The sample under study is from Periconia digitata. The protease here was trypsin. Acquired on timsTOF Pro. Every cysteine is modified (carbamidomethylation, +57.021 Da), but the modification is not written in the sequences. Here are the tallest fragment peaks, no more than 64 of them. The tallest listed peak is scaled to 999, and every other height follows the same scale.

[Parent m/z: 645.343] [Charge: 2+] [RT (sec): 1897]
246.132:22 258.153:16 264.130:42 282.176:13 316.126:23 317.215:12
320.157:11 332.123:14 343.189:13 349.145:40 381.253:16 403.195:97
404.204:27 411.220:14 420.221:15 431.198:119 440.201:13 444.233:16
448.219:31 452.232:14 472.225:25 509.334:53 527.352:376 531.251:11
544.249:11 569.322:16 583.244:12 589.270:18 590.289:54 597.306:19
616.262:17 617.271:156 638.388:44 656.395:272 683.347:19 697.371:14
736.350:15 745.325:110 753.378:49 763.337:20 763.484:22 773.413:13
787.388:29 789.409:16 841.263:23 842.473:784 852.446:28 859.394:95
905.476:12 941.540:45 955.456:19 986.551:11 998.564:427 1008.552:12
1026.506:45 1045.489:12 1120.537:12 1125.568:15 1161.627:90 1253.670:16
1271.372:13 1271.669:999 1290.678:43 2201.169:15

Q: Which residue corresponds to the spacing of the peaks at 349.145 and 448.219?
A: Gap of 99.074 observed, consistent with residue mass 99.068 for valine (V).

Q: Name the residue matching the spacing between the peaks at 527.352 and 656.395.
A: Subtraction gives 129.043, which matches the residue mass of glutamate (E) (129.043).

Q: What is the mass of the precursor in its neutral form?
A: 1288.671 Da, calculated as (m/z − 1.00728) × 2.

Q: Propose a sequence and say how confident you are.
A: QYGVWEPLAVK, 0.99

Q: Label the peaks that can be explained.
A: {"y7": 842.473, "y9": 998.564, "y5": 527.352, "y6": 656.395, "b5-NH3": 617.271, "b6-H2O": 745.325, "y10": 1161.627, "y8": 941.540, "b9-H2O": 1026.506, "y6-H2O": 638.388, "a2": 264.130, "b3": 349.145, "b4": 448.219, "int WE": 316.126, "b6": 763.337, "b8-H2O": 955.456, "a4": 420.221, "b10-H2O": 1125.568, "int EPLA": 411.220, "b3-NH3": 332.123, "y3": 317.215, "int YGV": 320.157}